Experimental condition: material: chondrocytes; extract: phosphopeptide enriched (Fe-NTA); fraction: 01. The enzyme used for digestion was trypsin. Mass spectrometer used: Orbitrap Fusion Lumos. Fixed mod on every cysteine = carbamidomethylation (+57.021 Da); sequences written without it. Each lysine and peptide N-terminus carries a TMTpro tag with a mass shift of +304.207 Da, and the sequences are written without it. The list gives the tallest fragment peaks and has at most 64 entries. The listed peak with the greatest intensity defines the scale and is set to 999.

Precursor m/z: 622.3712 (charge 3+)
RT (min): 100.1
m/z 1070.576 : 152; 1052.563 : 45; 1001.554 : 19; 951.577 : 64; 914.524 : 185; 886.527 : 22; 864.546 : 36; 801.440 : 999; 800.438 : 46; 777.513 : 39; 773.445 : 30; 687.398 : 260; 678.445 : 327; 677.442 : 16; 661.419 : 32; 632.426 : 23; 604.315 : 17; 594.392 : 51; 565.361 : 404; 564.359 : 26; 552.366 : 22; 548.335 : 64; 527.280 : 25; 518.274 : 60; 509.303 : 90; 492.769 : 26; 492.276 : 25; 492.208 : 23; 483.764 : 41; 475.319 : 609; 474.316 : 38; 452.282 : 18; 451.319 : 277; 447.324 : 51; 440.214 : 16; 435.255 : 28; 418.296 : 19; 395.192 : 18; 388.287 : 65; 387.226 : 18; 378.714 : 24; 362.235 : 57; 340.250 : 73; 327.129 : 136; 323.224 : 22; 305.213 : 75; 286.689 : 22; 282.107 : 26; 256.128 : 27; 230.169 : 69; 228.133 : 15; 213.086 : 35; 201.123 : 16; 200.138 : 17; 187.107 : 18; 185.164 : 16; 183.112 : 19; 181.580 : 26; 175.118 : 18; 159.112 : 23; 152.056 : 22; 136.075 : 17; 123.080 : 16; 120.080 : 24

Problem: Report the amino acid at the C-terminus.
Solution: K = lysine.

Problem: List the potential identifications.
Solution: GLPDNISSVLNK - almost certain

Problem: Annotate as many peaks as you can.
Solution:
y1	451.32
y2	565.36
y3	678.45
y4	777.51
y5	864.55
y6	951.58
b1	362.24
b2	475.32
b4	687.40
b5	801.44
b6	914.52
b7	1001.55
y2-NH3	548.34
y3-NH3	661.42
b8-H2O	1070.58
a2	447.32
a5	773.45
a6	886.53
internal SV-CO	159.11
internal IS-H2O	183.11
internal SV	187.11
internal NI-CO	200.14
internal IS	201.12
internal PD	213.09
internal NI	228.13
internal PDN	327.13
internal ISSV	387.23
internal LPDN	440.21
whole tag	305.21

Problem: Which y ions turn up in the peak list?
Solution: y1, y2, y3, y4, y5 and y6.